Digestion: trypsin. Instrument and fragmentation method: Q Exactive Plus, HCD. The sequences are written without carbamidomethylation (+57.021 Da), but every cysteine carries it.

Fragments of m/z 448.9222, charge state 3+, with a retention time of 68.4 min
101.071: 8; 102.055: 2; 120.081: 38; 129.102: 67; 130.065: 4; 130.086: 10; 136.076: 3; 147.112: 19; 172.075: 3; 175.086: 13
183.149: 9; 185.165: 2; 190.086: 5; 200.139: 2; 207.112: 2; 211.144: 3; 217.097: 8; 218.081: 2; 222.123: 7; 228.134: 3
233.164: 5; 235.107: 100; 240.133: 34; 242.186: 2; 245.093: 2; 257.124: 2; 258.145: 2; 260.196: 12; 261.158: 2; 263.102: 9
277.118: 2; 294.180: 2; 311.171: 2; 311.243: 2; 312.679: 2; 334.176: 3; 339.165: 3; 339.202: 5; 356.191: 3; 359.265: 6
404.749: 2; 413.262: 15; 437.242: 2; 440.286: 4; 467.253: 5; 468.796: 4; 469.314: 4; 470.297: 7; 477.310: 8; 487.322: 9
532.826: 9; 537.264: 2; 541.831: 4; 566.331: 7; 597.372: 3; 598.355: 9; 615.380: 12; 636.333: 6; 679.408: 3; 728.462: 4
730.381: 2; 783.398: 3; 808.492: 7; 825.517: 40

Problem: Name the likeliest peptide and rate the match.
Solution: DFEKPIQQVLK
Match confidence: 99%

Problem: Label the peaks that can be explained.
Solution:
101.071  Q immonium
102.055  E immonium
120.081  F immonium
129.102  y1-H2O
130.086  y1-NH3
147.112  y1
183.149  internal-PI-CO
200.139  internal-QV-CO
211.144  internal-PI
228.134  internal-QV
235.107  a2
240.133  internal-EK-H2O
242.186  y2-H2O
245.093  b2-H2O
257.124  internal-QQ
258.145  internal-EK
260.196  y2
263.102  b2
277.118  internal-FE
339.202  internal-PIQ
356.191  internal-QQV
359.265  y3
404.749  y7-NH3 2+
413.262  y7 2+
468.796  y8-NH3 2+
469.314  y4-H2O
470.297  y4-NH3
477.310  y8 2+
487.322  y4
532.826  y9-H2O 2+
541.831  y9 2+
566.331  internal-PIQQV
598.355  y5-NH3
615.380  y5
679.408  internal-PIQQVL
728.462  y6
730.381  b6
808.492  y7-NH3
825.517  y7

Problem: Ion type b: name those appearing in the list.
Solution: b2 and b6.